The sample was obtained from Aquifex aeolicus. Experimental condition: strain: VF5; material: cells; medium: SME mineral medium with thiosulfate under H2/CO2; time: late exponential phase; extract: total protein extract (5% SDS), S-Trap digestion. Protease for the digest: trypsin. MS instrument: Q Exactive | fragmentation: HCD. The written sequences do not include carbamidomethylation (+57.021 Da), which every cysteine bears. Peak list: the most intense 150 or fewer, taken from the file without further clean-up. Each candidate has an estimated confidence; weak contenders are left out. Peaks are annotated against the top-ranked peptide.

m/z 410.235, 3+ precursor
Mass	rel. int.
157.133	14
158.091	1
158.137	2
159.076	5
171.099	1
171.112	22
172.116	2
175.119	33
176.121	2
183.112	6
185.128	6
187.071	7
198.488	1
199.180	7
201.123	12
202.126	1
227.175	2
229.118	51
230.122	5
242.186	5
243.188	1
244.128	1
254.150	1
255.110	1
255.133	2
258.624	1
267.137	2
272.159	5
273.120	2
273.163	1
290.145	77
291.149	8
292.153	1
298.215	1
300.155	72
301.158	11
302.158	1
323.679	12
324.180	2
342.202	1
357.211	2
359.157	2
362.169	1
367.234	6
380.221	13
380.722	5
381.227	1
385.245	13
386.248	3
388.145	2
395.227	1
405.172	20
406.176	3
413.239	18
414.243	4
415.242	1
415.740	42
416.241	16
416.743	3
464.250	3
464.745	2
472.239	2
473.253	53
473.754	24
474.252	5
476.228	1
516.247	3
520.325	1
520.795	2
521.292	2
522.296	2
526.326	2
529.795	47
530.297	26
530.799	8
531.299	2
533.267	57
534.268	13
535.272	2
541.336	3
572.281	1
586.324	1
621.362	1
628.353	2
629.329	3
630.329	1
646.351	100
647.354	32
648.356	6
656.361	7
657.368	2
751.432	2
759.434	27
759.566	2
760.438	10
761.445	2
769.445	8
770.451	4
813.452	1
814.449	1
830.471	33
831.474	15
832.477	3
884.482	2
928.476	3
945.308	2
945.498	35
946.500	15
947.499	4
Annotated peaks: y1 = 175.119; y2 = 290.145; y3 = 405.172; y4 = 533.267; y4(2+) = 267.137; y5 = 646.351; y5(2+) = 323.679; y6 = 759.434; y6(2+) = 380.221; y7 = 830.471; y7(2+) = 415.740; y8 = 945.498; y8(2+) = 473.253; y9(2+) = 529.795; b2 = 171.112; y1-NH3 = 158.091; y2-NH3 = 273.120; y3-NH3 = 388.145; y4-NH3(2+) = 258.624; y5-NH3 = 629.329; y7-NH3 = 813.452; y8-NH3 = 928.476; y8-H2O(2+) = 464.250; y9-H2O(2+) = 520.795; internal AI-CO = 157.133; internal DA-CO = 159.076; internal AI = 185.128; internal DA = 187.071; internal II-CO = 199.180; internal ID-CO = 201.123; internal II = 227.175; internal ID = 229.118; internal IK = 242.186; internal KD = 244.128; internal AII = 298.215; internal IDA = 300.155; internal IID = 342.202; internal IKD = 357.211; internal KDD = 359.157; internal IIDA = 413.239; internal IKDD = 472.239; internal AI-CO+i = 158.137; b2+i = 172.116; y1+i = 176.121; internal ID-CO+i = 202.126; internal ID+i = 230.122; internal IK+i = 243.188; y2+i = 291.149; y2+2i = 292.153; internal IDA+i = 301.158; y5(2+)+i = 324.180; y6(2+)+i = 380.722; y6(2+)+2i = 381.227; y3+i = 406.176; internal IIDA+i = 414.243; internal IIDA+2i = 415.242; y7(2+)+i = 416.241; y7(2+)+2i = 416.743; y8(2+)+i = 473.754; y8(2+)+2i = 474.252; y9-H2O(2+)+i = 521.292; y9(2+)+i = 530.297; y9(2+)+2i = 530.799; y9(2+)+3i = 531.299; y4+i = 534.268; y4+2i = 535.272; y5-NH3+i = 630.329; y5+i = 647.354; y5+2i = 648.356; y6+i = 760.438; y6+2i = 761.445; y7+i = 831.474; y7+2i = 832.477; y8+i = 946.500; y8+2i = 947.499
First choice: GIIDAIIKDDR
Estimated confidence: 99%
Modified residues: none | Theoretical neutral mass: 1227.6823 Da | Intensity explained: 92% | Protein: Porin (aq_1862, O67714) | Location: 40-50 | Precursor neutral mass: 1227.683 Da | Residues the ladder does not order: G1-I2